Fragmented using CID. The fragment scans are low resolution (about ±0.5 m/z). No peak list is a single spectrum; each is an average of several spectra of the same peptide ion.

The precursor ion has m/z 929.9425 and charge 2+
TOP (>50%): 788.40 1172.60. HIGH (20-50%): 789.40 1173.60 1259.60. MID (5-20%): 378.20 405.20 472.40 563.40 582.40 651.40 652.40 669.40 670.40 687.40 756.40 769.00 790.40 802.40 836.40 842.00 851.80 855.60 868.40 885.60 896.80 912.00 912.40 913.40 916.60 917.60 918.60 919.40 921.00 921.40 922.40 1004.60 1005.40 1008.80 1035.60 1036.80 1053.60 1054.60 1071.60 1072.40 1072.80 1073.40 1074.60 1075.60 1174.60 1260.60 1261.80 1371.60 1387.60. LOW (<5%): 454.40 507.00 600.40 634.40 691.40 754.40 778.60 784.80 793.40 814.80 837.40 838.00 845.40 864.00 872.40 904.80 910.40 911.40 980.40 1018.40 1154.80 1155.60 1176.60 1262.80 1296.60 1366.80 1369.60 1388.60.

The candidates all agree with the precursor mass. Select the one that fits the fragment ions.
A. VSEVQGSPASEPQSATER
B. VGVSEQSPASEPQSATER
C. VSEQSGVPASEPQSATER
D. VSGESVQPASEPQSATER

Final answer: B, VGVSEQSPASEPQSATER. Compare the matched b and y ions: 16 for A, 19 for B, 14 for C and 14 for D.

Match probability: 99%
Peak identities:
m/z 405.20: y3
m/z 454.40: b5-H2O
m/z 472.40: b5
m/z 563.40: y5
m/z 582.40: b6-H2O
m/z 600.40: b6
m/z 669.40: b7-H2O
m/z 687.40: b7
m/z 691.40: y6
m/z 756.40: a8
m/z 788.40: y7
m/z 789.40: y7+i
m/z 802.40: y15^2
m/z 855.60: b9
m/z 917.60: y8
m/z 918.60: y8+i
m/z 921.00: precursor-H2O^2
m/z 1004.60: y9
m/z 1005.40: y9+i
m/z 1053.60: b11-H2O
m/z 1071.60: b11
m/z 1072.40: b11+i
m/z 1155.60: y11-NH3
m/z 1172.60: y11
m/z 1173.60: y11+i
m/z 1259.60: y12
m/z 1260.60: y12+i
m/z 1296.60: b13
m/z 1369.60: y13-H2O
m/z 1387.60: y13
m/z 1388.60: y13+i